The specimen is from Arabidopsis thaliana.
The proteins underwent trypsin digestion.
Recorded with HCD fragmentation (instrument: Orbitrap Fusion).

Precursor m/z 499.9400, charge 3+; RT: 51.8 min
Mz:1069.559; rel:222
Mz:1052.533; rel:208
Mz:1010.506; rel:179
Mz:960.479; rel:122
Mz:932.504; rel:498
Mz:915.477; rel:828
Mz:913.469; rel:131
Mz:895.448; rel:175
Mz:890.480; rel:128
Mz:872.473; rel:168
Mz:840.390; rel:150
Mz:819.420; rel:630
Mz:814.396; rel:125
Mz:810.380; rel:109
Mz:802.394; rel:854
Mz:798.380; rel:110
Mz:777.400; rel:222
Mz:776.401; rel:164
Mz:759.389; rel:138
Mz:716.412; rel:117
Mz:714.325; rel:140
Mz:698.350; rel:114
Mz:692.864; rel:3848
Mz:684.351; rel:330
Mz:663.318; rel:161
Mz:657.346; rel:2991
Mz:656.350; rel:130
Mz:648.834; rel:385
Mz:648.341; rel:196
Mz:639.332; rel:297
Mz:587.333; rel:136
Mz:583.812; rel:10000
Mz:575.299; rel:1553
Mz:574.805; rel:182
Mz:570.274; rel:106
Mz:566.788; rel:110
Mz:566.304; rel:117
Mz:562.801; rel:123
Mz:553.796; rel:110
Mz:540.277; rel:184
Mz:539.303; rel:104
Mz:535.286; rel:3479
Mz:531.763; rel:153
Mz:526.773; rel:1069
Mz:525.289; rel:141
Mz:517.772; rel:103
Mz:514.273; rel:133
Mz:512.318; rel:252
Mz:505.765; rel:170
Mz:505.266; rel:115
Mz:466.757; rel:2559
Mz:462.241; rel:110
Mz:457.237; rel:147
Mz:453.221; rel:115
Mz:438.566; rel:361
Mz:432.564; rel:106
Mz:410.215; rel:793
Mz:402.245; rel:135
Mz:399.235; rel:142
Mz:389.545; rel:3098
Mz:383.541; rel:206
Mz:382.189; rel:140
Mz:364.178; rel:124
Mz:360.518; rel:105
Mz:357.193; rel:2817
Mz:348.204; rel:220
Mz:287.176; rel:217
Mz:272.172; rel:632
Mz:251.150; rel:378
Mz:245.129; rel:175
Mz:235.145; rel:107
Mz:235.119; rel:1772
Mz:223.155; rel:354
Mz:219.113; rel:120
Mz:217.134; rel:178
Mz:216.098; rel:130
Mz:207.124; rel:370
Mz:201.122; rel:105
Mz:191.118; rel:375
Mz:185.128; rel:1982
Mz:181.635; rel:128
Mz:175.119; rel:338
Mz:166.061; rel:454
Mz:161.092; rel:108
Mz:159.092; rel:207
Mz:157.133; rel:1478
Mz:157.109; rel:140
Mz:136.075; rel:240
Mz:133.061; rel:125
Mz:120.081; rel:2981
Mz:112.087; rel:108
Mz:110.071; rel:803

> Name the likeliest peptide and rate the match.
IAFPHLYNNRPR, probability 0.99

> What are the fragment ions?
y1 +R: 175.119
y2 +P: 272.172
y6: 819.420
y6 2+: 410.215
y7 +L: 932.504
y7 2+: 466.757
y8 +H: 1069.559
y8 2+: 535.286
y9 2+ +P: 583.812
y9 3+: 389.545
y10 2+ +F: 657.346
y10 3+: 438.566
y11 2+ +A: 692.864
b2 +IA: 185.128
b5 +FPH: 566.304
y1-H2O: 157.109
y4-NH3: 525.289
y5-NH3: 639.332
y6-NH3: 802.394
y7-NH3: 915.477
y9-NH3 2+: 575.299
y10-NH3 2+: 648.834
y11-NH3 2+: 684.351
b9-H2O: 1052.533
b9-H2O 2+: 526.773
a2: 157.133
int AF-CO: 191.118
int PH-CO: 207.124
int FP-CO: 217.134
int AF: 219.113
int HL-CO: 223.155
int PH: 235.119
int FP: 245.129
int HL: 251.150
int PHL: 348.204
int FPH: 382.189
int AFPH: 453.221
H immonium: 110.071
R-NH3 immonium: 112.087
F immonium: 120.081
Y immonium: 136.075